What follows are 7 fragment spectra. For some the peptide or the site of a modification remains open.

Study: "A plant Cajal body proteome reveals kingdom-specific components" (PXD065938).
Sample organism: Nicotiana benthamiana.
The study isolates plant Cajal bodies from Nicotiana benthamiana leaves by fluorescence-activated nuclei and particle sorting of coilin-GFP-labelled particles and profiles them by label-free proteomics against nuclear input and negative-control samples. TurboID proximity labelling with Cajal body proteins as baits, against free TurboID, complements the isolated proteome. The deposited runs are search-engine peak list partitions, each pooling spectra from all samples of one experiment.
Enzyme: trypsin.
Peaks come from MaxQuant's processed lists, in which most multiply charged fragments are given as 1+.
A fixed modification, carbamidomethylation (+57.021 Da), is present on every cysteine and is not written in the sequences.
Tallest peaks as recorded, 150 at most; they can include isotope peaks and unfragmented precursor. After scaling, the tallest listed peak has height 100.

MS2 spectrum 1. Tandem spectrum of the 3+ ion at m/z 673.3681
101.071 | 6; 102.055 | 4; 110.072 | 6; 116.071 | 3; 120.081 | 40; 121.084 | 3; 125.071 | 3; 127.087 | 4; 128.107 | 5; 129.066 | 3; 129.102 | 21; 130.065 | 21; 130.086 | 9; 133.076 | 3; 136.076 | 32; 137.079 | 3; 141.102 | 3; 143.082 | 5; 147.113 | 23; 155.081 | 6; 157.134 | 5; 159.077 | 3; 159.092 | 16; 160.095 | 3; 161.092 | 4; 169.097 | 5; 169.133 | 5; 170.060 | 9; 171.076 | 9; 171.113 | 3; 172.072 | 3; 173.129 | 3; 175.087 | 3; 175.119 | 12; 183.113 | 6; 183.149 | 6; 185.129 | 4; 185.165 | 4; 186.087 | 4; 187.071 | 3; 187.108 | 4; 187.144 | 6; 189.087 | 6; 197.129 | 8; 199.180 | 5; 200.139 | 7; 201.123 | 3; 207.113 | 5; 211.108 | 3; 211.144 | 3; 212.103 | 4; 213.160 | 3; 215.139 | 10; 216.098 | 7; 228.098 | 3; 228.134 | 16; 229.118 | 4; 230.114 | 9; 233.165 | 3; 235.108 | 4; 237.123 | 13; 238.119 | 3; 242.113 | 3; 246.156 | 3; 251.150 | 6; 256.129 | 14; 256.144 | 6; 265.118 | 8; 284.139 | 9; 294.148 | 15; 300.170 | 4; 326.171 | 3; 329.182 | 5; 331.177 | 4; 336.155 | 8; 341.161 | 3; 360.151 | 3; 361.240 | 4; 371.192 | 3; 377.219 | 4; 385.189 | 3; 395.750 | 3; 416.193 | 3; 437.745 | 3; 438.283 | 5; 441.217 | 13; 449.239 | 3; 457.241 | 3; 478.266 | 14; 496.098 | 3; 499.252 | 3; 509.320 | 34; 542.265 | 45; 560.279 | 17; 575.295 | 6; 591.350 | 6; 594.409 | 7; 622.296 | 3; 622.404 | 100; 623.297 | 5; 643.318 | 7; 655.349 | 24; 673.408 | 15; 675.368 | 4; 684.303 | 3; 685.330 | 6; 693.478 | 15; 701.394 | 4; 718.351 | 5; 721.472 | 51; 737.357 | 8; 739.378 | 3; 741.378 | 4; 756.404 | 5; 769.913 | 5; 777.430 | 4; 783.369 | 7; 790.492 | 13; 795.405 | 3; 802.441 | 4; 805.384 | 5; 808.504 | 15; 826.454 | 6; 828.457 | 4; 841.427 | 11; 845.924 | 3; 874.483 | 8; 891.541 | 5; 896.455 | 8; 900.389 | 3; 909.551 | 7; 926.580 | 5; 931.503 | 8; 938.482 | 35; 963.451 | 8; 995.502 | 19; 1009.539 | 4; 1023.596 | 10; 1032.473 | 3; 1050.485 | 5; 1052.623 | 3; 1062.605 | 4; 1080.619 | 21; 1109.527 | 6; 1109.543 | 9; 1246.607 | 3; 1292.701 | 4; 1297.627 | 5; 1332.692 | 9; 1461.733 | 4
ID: R(me)PAVALVSTNGPWITFM(ox)K 85%
Mods: methylation on R1 and oxidation on M17
Bonds covered: 14 of 17
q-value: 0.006
Neutral mass: 2017.082 Da
Matched peaks: 147.113 is y(1), 294.148 is y(2), 441.217 is y(3), 542.265 is y(4), 655.349 is y(5), 841.427 is y(6), 938.482 is y(7), 995.502 is y(8), 1109.543 is y(9), 1297.627 is y(11), 438.283 is b(4), 509.320 is b(5), 622.404 is b(6), 721.472 is b(7), 361.240 is b(7)²⁺, 808.504 is b(8), 909.551 is b(9), 1023.596 is b(10), 1080.619 is b(11), 129.102 is y(1)-H2O, 130.086 is y(1)-NH3, 377.219 is y(3)-CH4SO, 478.266 is y(4)-CH4SO, 591.350 is y(5)-CH4SO, 777.430 is y(6)-CH4SO, 874.483 is y(7)-CH4SO, 931.503 is y(8)-CH4SO, 1332.692 is y(12)-CH4SO, 251.150 is b(2)-NH3, 246.156 is b(5)-H2O²⁺, 790.492 is b(8)-H2O, 395.750 is b(8)-H2O²⁺, 891.541 is b(9)-H2O, 1062.605 is b(11)-H2O, 594.409 is a(6), 693.478 is a(7), 1052.623 is a(11), 127.087 is internal-GP-CO, 141.102 is internal-PA-CO, 155.081 is internal-GP, 157.134 is internal-AL-CO, 161.092 is internal-ST-CO, 169.097 is internal-PA, 171.076 is internal-ST-H2O, 171.113 is internal-AV, 172.072 is internal-NG, 185.129 is internal-AL, 185.165 is internal-LV-CO, 187.108 is internal-VS, 187.144 is internal-IT-CO, 189.087 is internal-ST, 197.129 is internal-IT-H2O, 213.160 is internal-LV, 215.139 is internal-IT, 216.098 is internal-TN, 256.144 is internal-PW-CO, 284.139 is internal-PW, 300.170 is internal-WI, 341.161 is internal-GPW, 360.151 is internal-STNG, 120.081 is immonium F, 159.092 is immonium W, 121.084 is immonium F+i, 160.095 is immonium W+i

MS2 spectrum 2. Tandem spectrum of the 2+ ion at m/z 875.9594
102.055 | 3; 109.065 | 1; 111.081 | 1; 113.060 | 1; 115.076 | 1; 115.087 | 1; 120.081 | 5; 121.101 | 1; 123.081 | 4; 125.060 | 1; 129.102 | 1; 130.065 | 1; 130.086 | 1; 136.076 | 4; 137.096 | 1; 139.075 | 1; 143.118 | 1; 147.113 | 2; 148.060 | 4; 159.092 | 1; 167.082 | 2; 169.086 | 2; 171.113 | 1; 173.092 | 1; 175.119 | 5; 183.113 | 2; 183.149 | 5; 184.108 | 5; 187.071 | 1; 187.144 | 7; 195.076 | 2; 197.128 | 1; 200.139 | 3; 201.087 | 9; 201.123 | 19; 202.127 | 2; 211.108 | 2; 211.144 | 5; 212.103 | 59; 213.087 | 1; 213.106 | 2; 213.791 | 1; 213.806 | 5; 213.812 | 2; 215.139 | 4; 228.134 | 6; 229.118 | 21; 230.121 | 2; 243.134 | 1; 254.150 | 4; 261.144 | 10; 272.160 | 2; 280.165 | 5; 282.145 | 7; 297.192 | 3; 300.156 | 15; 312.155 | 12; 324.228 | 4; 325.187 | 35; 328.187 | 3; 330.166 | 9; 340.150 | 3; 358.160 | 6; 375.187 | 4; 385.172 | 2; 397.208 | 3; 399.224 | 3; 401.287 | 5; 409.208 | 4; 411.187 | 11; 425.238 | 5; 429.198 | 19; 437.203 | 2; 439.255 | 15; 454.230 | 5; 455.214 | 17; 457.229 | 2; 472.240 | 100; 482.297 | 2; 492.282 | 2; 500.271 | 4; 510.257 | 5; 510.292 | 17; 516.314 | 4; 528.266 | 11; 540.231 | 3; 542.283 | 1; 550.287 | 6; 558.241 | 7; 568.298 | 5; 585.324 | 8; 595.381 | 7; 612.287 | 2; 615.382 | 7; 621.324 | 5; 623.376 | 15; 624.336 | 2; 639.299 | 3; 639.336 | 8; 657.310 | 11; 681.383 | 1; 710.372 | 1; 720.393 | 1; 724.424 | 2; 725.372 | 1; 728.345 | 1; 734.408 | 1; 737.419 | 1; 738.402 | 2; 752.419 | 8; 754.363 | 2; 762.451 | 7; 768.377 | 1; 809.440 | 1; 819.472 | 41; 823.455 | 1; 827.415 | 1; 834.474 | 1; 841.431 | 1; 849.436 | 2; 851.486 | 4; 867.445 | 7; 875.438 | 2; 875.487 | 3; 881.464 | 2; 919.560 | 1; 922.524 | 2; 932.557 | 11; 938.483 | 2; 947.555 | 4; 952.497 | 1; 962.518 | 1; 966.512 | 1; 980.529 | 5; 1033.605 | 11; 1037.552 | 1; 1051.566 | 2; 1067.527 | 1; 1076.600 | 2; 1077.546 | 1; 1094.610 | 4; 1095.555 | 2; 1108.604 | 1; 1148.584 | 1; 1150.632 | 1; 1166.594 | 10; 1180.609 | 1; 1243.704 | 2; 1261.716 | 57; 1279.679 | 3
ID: EAVEVEPILDALPNLE 99%
Mods: none
Bonds covered: 14 of 15
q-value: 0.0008
Neutral mass: 1749.904 Da
Matched peaks: 148.060 is y(1), 261.144 is y(2), 375.187 is y(3), 472.240 is y(4), 585.324 is y(5), 1094.610 is y(10), 201.087 is b(2), 300.156 is b(3), 429.198 is b(4), 528.266 is b(5), 657.310 is b(6), 754.363 is b(7), 867.445 is b(8), 980.529 is b(9), 1095.555 is b(10), 1166.594 is b(11), 1279.679 is b(12), 243.134 is y(2)-H2O, 358.160 is y(3)-NH3, 454.230 is y(4)-H2O, 455.214 is y(4)-NH3, 568.298 is y(5)-NH3, 639.336 is y(6)-NH3, 1076.600 is y(10)-H2O, 282.145 is b(3)-H2O, 411.187 is b(4)-H2O, 510.257 is b(5)-H2O, 639.299 is b(6)-H2O, 849.436 is b(8)-H2O, 962.518 is b(9)-H2O, 1077.546 is b(10)-H2O, 1148.584 is b(11)-H2O, 102.055 is a(1), 173.092 is a(2), 272.160 is a(3), 500.271 is a(5), 324.228 is internal-PIL, 325.187 is internal-LPN, 328.187 is internal-VEV, 397.208 is internal-DALP, 399.224 is internal-AVEV, 439.255 is internal-VEPI, 457.229 is internal-VEVE, 510.292 is internal-PILDA, 623.376 is internal-PILDAL

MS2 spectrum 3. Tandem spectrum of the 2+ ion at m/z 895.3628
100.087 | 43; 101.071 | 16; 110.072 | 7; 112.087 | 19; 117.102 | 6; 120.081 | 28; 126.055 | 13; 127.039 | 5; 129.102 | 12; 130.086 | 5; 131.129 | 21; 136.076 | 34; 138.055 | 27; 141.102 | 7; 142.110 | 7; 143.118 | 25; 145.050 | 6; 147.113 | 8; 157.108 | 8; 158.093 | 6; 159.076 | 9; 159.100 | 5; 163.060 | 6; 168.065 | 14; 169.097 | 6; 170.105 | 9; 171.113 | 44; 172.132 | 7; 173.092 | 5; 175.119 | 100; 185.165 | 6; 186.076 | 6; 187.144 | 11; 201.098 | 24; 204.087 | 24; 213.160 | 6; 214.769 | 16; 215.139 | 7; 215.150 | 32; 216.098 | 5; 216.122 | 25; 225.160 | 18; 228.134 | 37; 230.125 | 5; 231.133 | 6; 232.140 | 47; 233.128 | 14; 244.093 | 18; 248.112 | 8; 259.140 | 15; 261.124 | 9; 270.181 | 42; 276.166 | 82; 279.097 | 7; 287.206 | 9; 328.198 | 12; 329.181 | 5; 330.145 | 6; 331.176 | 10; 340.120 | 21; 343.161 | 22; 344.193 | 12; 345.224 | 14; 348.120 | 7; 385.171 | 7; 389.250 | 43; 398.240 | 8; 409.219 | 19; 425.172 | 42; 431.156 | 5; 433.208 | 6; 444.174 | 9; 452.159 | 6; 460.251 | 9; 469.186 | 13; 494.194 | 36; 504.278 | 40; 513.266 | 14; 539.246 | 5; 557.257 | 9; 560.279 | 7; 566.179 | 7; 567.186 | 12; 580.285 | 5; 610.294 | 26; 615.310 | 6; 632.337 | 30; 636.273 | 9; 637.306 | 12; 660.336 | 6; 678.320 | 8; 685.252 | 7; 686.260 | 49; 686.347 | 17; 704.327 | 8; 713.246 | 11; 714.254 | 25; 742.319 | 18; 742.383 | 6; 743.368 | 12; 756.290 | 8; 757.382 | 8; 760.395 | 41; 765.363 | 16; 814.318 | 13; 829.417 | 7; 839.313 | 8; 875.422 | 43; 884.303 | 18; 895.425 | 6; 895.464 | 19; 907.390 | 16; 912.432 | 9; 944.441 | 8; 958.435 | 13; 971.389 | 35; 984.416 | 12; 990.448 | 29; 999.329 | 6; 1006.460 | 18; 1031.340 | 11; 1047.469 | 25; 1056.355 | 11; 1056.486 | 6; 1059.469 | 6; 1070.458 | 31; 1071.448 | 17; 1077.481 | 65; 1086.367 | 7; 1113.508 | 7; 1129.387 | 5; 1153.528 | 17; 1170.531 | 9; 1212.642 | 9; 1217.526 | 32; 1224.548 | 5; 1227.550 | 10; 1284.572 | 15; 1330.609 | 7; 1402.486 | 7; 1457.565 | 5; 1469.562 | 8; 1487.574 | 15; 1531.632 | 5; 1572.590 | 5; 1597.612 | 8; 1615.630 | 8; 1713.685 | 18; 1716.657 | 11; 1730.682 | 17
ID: GLVQDFSDDQQDITR + an iron(III) ion in place of three protons (+52.911 Da) (site open) 90%
Neutral mass: 1788.711 Da
Matched peaks: 175.119 is y(1), 276.166 is y(2), 389.250 is y(3), 504.278 is y(4), 632.337 is y(5), 760.395 is y(6), 875.422 is y(7), 990.448 is y(8), 1077.481 is y(9), 539.246 is y(9)²⁺, 1224.548 is y(10), 171.113 is b(2), 270.181 is b(3), 398.240 is b(4), 566.179 is b(5), 713.246 is b(6), 157.108 is y(1)-H2O, 158.093 is y(1)-NH3, 259.140 is y(2)-NH3, 615.310 is y(5)-NH3, 742.383 is y(6)-H2O, 743.368 is y(6)-NH3, 1059.469 is y(9)-H2O, 1597.612 is b(14)-H2O, 143.118 is a(2), 685.252 is a(6), 101.071 is immonium Q, 112.087 is immonium R-NH3, 120.081 is immonium F

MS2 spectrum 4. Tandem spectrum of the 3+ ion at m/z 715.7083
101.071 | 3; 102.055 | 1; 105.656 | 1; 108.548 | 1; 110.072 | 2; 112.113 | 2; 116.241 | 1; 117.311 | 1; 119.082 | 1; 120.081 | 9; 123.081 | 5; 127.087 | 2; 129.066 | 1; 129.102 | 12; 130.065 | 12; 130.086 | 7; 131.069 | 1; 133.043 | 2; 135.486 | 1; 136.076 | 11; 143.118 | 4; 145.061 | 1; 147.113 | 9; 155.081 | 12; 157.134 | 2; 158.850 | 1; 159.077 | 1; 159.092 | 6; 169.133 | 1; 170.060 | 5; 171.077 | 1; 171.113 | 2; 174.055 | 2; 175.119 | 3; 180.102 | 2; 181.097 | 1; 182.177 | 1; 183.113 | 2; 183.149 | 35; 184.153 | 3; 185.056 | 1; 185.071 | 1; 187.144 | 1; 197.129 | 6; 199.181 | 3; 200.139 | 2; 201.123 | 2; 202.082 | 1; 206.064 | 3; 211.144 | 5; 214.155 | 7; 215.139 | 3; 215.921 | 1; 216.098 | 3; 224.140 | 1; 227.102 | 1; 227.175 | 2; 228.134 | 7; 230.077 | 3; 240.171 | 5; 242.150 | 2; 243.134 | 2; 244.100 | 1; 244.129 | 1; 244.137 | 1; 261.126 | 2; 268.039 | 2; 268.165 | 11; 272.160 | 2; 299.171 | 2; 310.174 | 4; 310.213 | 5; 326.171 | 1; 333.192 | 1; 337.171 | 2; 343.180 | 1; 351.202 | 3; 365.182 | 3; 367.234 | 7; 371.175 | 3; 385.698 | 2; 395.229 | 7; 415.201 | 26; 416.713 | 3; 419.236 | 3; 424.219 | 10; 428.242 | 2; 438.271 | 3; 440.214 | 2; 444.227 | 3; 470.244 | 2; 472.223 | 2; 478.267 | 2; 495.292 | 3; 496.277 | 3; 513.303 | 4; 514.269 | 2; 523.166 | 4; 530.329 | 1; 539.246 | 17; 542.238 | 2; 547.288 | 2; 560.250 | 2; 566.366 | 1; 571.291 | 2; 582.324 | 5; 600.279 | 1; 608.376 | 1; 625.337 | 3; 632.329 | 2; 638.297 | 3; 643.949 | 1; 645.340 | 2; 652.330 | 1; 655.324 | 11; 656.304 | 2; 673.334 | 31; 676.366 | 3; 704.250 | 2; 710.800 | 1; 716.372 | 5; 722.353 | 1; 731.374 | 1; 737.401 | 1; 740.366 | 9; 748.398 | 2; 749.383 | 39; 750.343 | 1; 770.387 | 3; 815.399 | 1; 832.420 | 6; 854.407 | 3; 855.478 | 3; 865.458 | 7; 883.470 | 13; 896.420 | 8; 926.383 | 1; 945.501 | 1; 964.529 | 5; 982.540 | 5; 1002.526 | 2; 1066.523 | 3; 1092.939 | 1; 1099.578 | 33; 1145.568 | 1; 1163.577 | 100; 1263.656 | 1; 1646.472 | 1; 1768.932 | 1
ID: QIGITCPIVPGIM(ox)PIN(deam)NYK 90%
Mods: oxidation on M13 and deamidation on N16
Bonds covered: 15 of 18
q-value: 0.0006
Neutral mass: 2144.103 Da
Matched peaks: 147.113 is y(1), 310.174 is y(2), 424.219 is y(3), 539.246 is y(4), 652.330 is y(5), 749.383 is y(6), 896.420 is y(7), 1066.523 is y(9), 1163.577 is y(10), 242.150 is b(2), 299.171 is b(3), 513.303 is b(5), 673.334 is b(6), 770.387 is b(7), 883.470 is b(8), 982.540 is b(9), 129.102 is y(1)-H2O, 130.086 is y(1)-NH3, 832.420 is y(7)-CH4SO, 945.501 is y(8)-CH4SO, 1002.526 is y(9)-CH4SO, 1099.578 is y(10)-CH4SO, 224.140 is b(2)-H2O, 395.229 is b(4)-NH3, 495.292 is b(5)-H2O, 496.277 is b(5)-NH3, 655.324 is b(6)-H2O, 656.304 is b(6)-NH3, 865.458 is b(8)-H2O, 964.529 is b(9)-H2O, 101.071 is a(1), 214.155 is a(2), 645.340 is a(6), 855.478 is a(8), 127.087 is internal-PG-CO, 143.118 is internal-IG-CO, 155.081 is internal-PG, 169.133 is internal-VP-CO, 171.113 is internal-IG, 183.149 is internal-PI-CO, 187.144 is internal-IT-CO, 197.129 is internal-VP, 202.082 is internal-N(deam)N-CO, 211.144 is internal-PI, 215.139 is internal-IT, 230.077 is internal-N(deam)N, 261.126 is internal-IM(ox), 268.165 is internal-PGI, 272.160 is internal-GIT, 310.213 is internal-PIV, 326.171 is internal-PIN(deam), 367.234 is internal-IVPG, 371.175 is internal-CPI, 415.201 is internal-PGIM(ox), 440.214 is internal-PIN(deam)N, 470.244 is internal-CPIV, 472.223 is internal-ITCP, 625.337 is internal-PGIM(ox)PI, 133.043 is immonium C(cam), 136.076 is immonium Y, 184.153 is internal-PI-CO+i

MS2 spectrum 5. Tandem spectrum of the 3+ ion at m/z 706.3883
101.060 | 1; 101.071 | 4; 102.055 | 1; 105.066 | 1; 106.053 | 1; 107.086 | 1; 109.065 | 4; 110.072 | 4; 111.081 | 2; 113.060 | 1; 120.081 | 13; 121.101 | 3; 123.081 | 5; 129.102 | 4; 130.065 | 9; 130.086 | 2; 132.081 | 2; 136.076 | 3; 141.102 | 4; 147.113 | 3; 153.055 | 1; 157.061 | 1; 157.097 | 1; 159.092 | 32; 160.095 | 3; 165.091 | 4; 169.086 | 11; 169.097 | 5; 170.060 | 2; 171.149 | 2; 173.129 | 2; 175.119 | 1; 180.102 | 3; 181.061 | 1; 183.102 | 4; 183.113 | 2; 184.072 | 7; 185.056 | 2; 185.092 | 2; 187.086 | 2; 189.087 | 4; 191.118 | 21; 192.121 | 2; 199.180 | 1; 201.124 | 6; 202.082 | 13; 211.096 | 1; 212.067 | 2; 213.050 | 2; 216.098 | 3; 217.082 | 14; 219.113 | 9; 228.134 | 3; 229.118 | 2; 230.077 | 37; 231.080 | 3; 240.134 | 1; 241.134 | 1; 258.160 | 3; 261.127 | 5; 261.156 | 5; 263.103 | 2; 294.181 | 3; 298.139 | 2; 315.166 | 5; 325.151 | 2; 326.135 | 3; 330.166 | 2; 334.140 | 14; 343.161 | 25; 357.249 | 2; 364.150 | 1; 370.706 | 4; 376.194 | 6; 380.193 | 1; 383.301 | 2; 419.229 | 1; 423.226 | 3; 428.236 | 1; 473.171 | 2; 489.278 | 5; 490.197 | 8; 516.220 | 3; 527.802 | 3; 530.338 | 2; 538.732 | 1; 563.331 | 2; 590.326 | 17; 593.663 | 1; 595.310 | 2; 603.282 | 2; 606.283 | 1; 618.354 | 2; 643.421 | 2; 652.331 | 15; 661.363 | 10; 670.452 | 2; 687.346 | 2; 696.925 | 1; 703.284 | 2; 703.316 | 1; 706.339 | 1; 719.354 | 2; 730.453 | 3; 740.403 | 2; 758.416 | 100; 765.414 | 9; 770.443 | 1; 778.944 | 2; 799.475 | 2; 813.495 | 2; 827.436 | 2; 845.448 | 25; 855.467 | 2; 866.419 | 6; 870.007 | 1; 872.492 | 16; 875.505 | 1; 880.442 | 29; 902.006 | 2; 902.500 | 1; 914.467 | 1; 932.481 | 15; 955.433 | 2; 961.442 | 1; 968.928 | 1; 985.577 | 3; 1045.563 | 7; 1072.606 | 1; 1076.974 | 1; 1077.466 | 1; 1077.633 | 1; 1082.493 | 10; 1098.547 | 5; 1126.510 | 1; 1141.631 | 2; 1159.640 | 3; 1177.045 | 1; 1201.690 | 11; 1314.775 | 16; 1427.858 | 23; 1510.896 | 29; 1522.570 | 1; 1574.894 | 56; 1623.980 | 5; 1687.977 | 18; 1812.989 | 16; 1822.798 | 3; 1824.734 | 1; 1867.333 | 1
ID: LDNDIM(ox)LIKLSSPATLNSR 90%
Mods: oxidation on M6
Bonds covered: 11 of 18
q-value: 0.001
Neutral mass: 2116.143 Da
Matched peaks: 175.119 is y(1), 376.194 is y(3), 489.278 is y(4), 590.326 is y(5), 661.363 is y(6), 758.416 is y(7), 845.448 is y(8), 423.226 is y(8)²⁺, 932.481 is y(9), 1045.563 is y(10), 229.118 is b(2), 343.161 is b(3), 740.403 is y(7)-H2O, 370.706 is y(7)-H2O²⁺, 827.436 is y(8)-H2O, 914.467 is y(9)-H2O, 765.414 is y(14)-NH3²⁺, 325.151 is b(3)-H2O, 326.135 is b(3)-NH3, 201.124 is a(2), 315.166 is a(3), 490.197 is internal-NDIM(ox)

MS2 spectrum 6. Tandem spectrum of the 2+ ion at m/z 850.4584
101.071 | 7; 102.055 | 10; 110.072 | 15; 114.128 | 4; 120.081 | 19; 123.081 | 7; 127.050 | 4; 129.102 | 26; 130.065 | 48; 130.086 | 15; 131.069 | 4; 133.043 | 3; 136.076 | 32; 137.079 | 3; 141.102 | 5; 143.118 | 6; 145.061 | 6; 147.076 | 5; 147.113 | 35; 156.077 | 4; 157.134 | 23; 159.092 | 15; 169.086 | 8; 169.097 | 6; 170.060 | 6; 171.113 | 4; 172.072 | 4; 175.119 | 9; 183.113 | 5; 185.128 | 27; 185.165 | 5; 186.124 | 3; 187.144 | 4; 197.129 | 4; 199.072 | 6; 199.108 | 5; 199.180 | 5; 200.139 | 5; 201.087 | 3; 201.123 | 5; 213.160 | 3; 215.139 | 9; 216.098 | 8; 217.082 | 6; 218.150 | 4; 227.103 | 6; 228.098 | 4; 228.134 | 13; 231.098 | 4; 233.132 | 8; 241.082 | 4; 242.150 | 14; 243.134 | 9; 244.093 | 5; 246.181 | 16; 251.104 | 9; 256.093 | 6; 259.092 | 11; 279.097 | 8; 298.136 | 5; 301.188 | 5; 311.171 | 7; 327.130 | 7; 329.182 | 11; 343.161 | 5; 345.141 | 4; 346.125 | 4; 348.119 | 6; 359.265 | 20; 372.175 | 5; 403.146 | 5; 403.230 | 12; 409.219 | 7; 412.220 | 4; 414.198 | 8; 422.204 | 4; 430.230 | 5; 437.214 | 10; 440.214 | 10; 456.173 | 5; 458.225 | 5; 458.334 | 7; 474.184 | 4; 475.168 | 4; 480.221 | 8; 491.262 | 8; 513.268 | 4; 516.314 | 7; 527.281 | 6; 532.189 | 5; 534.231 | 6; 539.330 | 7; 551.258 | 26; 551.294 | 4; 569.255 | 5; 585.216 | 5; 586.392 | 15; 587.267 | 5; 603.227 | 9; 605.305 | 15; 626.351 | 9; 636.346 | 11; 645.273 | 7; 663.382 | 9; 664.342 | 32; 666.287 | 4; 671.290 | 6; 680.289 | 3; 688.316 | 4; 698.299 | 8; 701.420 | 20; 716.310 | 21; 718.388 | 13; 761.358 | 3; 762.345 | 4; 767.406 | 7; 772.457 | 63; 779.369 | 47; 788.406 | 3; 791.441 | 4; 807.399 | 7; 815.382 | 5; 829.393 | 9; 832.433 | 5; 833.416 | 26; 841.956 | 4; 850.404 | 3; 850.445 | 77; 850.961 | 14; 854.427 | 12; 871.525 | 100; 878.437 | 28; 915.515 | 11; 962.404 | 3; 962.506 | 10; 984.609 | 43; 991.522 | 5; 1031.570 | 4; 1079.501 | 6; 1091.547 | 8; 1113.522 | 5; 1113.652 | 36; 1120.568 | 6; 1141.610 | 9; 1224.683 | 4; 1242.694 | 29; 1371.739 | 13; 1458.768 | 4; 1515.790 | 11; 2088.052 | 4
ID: LAGSEEEIVADQVLVK 75%
Neutral mass: 1698.902 Da
Matched peaks: 147.113 is y(1), 246.181 is y(2), 359.265 is y(3), 458.334 is y(4), 586.392 is y(5), 701.420 is y(6), 772.457 is y(7), 871.525 is y(8), 984.609 is y(9), 1113.652 is y(10), 1242.694 is y(11), 1371.739 is y(12), 1458.768 is y(13), 1515.790 is y(14), 185.128 is b(2), 242.150 is b(3), 329.182 is b(4), 458.225 is b(5), 587.267 is b(6), 716.310 is b(7), 829.393 is b(8), 129.102 is y(1)-H2O, 130.086 is y(1)-NH3, 1224.683 is y(11)-H2O, 311.171 is b(4)-H2O, 440.214 is b(5)-H2O, 569.255 is b(6)-H2O, 698.299 is b(7)-H2O, 157.134 is a(2), 301.188 is a(4), 430.230 is a(5), 688.316 is a(7), 127.050 is internal-GS-H2O, 143.118 is internal-VA-CO, 145.061 is internal-GS, 171.113 is internal-VA, 185.165 is internal-IV-CO, 199.072 is internal-SE-H2O, 200.139 is internal-QV-CO, 213.160 is internal-IV, 215.139 is internal-EI-CO, 216.098 is internal-AGS, 217.082 is internal-SE, 228.134 is internal-QV, 231.098 is internal-EE-CO, 241.082 is internal-EE-H2O, 243.134 is internal-EI, 244.093 is internal-DQ, 259.092 is internal-EE, 343.161 is internal-DQV, 345.141 is internal-AGSE, 346.125 is internal-SEE, 372.175 is internal-EEI, 403.146 is internal-GSEE, 414.198 is internal-VADQ, 475.168 is internal-SEEE, 101.071 is immonium Q, 102.055 is immonium E

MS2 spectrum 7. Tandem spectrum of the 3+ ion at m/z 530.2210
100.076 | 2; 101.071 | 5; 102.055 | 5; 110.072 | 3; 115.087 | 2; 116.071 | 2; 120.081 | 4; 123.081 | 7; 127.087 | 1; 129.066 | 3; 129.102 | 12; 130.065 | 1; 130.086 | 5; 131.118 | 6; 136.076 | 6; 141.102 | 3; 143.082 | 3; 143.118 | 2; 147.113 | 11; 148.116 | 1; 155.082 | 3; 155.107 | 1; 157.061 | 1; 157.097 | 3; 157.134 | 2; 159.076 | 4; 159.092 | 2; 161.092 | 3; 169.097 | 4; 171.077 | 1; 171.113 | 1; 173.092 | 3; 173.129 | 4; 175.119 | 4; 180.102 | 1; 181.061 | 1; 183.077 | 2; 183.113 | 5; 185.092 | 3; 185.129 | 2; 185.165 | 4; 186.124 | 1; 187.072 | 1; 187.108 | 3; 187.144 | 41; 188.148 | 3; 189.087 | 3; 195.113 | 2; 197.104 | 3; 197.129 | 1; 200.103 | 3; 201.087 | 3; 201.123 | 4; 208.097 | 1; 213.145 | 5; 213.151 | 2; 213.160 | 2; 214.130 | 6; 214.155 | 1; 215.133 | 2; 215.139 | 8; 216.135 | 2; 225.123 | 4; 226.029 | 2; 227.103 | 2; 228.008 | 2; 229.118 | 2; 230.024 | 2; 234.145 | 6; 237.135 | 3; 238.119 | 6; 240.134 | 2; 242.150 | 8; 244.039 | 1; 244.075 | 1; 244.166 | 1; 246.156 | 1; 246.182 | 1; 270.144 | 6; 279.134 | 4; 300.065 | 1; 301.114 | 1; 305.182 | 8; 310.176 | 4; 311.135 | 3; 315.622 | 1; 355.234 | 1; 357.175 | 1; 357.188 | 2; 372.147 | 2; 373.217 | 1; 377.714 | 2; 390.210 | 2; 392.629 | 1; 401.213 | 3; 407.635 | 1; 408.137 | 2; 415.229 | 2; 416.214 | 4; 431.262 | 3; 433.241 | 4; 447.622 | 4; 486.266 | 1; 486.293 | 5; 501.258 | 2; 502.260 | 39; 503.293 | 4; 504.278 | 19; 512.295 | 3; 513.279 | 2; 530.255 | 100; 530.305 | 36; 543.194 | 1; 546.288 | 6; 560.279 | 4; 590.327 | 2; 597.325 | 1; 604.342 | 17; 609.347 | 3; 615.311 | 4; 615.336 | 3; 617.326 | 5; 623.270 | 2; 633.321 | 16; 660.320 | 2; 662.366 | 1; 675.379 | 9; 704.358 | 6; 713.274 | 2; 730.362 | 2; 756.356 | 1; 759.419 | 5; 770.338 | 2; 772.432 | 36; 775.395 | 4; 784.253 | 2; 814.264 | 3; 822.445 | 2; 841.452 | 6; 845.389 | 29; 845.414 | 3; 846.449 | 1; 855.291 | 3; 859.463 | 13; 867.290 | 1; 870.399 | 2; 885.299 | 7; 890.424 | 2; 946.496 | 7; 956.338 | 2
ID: LQLM(ox)GSDAAEAQASK with an iron(III) ion in place of three protons (+52.911 Da); the site is not settled 90%
Neutral mass: 1587.641 Da
Matched peaks: 147.113 is y(1), 234.145 is y(2), 305.182 is y(3), 433.241 is y(4), 504.278 is y(5), 633.321 is y(6), 704.358 is y(7), 775.395 is y(8), 242.150 is b(2), 355.234 is b(3), 814.264 is b(7), 885.299 is b(8), 956.338 is b(9), 129.102 is y(1)-H2O, 130.086 is y(1)-NH3, 216.135 is y(2)-H2O, 415.229 is y(4)-H2O, 416.214 is y(4)-NH3, 486.266 is y(5)-H2O, 615.311 is y(6)-H2O, 225.123 is b(2)-NH3, 867.290 is b(8)-H2O, 101.071 is immonium Q, 102.055 is immonium E, 148.116 is y(1)+i